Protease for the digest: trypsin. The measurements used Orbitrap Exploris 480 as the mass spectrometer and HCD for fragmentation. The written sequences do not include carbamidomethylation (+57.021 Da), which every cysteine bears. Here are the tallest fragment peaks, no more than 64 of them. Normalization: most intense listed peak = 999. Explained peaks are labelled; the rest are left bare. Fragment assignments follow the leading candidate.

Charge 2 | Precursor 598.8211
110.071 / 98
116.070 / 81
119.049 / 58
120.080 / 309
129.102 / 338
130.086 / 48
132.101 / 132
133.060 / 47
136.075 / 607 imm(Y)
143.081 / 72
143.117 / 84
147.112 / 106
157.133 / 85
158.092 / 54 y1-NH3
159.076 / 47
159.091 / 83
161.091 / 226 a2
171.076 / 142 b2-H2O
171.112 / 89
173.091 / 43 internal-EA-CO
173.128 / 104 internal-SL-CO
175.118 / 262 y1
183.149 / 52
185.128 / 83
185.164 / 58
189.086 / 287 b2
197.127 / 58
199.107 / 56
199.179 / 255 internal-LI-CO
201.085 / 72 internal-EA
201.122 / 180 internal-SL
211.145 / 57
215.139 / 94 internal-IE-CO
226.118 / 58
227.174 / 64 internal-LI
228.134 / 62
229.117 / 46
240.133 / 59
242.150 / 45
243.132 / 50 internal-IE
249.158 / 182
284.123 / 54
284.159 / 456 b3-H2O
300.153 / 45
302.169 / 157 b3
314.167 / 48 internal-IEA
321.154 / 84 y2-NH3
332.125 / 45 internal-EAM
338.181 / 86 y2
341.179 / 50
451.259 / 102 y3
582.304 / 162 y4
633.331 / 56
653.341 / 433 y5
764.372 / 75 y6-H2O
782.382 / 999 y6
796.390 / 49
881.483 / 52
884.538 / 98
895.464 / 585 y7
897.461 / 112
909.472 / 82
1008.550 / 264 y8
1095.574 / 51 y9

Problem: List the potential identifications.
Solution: TSLIEAMLYR
Assignment confidence: 99%

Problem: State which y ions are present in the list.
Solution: y1, y2, y3, y4, y5, y6, y7, y8 and y9.

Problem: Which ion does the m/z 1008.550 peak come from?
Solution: Peak at m/z 1008.550, assigned y8: the last 8 residues (LIEAMLYR), charge 1+.

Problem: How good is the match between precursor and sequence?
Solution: The calculated m/z equals 598.8208; accordingly, the error equals +0.5 ppm.